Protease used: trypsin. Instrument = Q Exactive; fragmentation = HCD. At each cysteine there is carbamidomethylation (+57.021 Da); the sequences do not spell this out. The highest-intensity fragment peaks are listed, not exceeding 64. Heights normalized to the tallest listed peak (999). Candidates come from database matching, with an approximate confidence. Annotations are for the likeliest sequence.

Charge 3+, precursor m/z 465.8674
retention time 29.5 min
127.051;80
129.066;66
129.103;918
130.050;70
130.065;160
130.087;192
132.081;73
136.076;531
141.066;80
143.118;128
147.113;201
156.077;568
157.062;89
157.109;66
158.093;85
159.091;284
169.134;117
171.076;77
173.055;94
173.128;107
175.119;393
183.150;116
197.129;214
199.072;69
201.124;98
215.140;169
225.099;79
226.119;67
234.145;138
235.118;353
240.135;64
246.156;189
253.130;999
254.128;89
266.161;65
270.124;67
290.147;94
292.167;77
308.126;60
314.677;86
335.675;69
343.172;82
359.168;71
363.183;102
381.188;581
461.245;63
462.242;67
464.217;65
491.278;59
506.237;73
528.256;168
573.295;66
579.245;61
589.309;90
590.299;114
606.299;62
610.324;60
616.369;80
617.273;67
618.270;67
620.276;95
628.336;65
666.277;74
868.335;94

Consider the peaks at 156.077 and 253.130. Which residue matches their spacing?
The difference is 97.053, which corresponds to proline (P), residue mass 97.053.

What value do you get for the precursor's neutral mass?
The neutral mass is 1394.580 Da, from (m/z − 1.00728) × 3.

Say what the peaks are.
y1 +H 156.077
y2 +P 253.130
y4 +GA 381.188
y5 +F 528.256
b2 +GD 173.055
b4 +YK 464.217
b5 +D 579.245
b6 +S 666.277
b8 +SD 868.335
y2-H2O 235.118
a3 308.126
int GAP 226.119
immonium Y 136.076

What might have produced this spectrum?
GDYKDSSDFGAPH
Assignment confidence: 0.99

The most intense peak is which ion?
At m/z 253.130: y2, corresponding to the last 2 residues (PH), charge 1+.

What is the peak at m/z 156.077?
Identity of m/z 156.077: y1 - the last residue (H), charge 1+.